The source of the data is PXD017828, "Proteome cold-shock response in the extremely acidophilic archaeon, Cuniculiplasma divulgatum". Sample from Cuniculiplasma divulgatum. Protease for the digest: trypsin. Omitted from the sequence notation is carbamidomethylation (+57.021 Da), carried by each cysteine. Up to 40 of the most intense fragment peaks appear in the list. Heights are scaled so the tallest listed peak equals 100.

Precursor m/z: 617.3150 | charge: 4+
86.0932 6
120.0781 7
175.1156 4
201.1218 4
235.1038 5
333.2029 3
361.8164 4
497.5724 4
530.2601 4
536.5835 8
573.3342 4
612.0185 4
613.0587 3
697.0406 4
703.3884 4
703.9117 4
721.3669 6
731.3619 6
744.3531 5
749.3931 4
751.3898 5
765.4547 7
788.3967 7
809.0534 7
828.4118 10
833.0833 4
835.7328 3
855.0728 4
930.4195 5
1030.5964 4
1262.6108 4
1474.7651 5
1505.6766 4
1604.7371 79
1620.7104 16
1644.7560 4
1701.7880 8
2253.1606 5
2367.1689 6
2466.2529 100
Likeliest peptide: unassigned
Precursor neutral mass: 2465.231 Da